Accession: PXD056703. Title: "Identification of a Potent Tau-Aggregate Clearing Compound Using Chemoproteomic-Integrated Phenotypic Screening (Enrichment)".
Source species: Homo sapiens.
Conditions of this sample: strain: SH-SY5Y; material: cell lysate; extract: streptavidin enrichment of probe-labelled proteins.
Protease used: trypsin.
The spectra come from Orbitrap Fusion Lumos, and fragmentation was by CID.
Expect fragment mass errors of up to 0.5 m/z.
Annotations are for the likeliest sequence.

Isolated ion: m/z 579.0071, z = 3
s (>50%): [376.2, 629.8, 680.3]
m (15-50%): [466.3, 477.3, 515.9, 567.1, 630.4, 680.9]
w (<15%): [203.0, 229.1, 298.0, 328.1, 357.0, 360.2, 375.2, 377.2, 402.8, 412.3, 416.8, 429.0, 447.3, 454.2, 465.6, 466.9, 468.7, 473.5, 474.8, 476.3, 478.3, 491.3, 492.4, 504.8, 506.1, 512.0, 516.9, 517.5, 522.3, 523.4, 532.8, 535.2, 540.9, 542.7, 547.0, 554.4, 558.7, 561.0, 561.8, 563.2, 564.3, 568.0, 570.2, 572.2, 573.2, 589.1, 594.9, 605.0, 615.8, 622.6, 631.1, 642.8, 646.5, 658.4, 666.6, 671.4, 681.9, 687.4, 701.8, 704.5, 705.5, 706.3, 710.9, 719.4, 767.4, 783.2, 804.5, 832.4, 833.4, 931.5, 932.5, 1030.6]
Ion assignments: {"y1 +K(+229.16)": 376.2, "y2 +T": 477.3, "y4 +EV": 705.5, "y5 +V": 804.5, "y5^2+": 402.8, "b5": 719.4, "b6 +L": 832.4, "b6^2+": 416.8, "b7 +V": 931.5, "b7^2+": 466.3, "b8 +V": 1030.6, "b8^2+": 515.9, "b10^2+ +EV": 629.8, "b11^2+ +T": 680.3, "b11-H2O^2+": 671.4, "y1 iso1": 377.2, "y2 iso1": 478.3, "y4 iso1": 706.3, "b6 iso1": 833.4, "b7 iso1": 932.5}
Top candidate: (+229.16)-AAM(+15.99)EALVVEVTK(+229.16)
Chance of being right: 0.99
Other candidates: none
PTMs: a TMT 6/10/11-plex tag on the N-terminus, oxidation on M3 and a TMT 6/10/11-plex tag on K12 | Monoisotopic mass: 1734.0003 Da | Mass error: -0.5 ppm | Explained intensity: 63% | Bonds covered: 6 of 11 | Protein's organism: Homo sapiens | Neutral mass: 1733.999 Da | Stretches of unproven order: A1-A5, E9-V10